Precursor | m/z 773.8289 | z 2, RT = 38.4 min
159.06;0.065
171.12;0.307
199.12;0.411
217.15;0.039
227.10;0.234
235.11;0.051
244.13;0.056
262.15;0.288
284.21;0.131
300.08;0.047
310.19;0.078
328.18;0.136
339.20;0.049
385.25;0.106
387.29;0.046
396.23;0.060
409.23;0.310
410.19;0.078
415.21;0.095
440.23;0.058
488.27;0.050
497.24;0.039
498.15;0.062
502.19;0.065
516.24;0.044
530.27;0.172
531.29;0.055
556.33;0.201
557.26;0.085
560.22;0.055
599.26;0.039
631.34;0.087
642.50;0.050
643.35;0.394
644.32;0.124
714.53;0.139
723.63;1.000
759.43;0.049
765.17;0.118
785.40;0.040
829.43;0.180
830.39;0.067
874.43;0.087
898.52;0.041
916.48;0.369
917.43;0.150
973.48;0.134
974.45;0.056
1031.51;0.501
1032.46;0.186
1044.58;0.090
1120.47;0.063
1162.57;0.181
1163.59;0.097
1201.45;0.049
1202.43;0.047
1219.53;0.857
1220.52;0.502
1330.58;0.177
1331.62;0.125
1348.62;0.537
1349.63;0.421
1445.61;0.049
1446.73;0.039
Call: TPEGMDSWSFFDK
Conf.: confident, 99%
Theoretical neutral mass: 1545.6446 Da; Precursor error: -0.9 ppm
Interpreted peaks:
  159.06 W immonium
  171.12 a2+
  199.12 b2+
  244.13 y2-H2O+
  262.15 y2+
  300.08 a3+
  310.19 b3-H2O+
  328.18 b3+
  385.25 b4+
  409.23 y3+
  410.19 y3+ isotope
  415.21 y6++
  488.27 a5+
  498.15 b5-H2O+
  516.24 b5+
  556.33 y4+
  557.26 y4+ isotope
  631.34 b6+
  643.35 y5+
  644.32 y5+ isotope
  714.53 y12-H2O++
  723.63 y12++
  765.17 precursor-H2O++
  829.43 y6+
  830.39 y6+ isotope
  898.52 y7-H2O+
  916.48 y7+
  917.43 y7+ isotope
  973.48 b9-H2O+
  974.45 b9-H2O+ isotope
  1031.51 y8+
  1032.46 y8+ isotope
  1120.47 b10-H2O+
  1162.57 y9+
  1163.59 y9+ isotope
  1201.45 y10-H2O+
  1219.53 y10+
  1220.52 y10+ isotope
  1330.58 y11-H2O+
  1331.62 y11-H2O+ isotope
  1348.62 y11+
  1349.63 y11+ isotope
  1445.61 y12+
  1446.73 y12+ isotope

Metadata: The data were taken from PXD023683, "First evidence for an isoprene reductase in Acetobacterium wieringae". An anaerobic enrichment culture dominated by Acetobacterium wieringae (with a minor Comamonas sp.) was grown on H2/bicarbonate with or without isoprene to find proteins involved in isoprene reduction to methylbutene. Label-free comparative metaproteomics of replicate cultures from both conditions was combined with metagenome-assembled genomes. Experimental condition: organism: enrichment culture (Acetobacterium wieringae and Comamonas sp.); material: cells; medium: H2/bicarbonate minimal medium; treatment: isoprene; time: 10 days. enzyme=trypsin. Data were collected with HCD fragmentation on Orbitrap Fusion Lumos. MS2 resolution: low (0.5 m/z tolerance).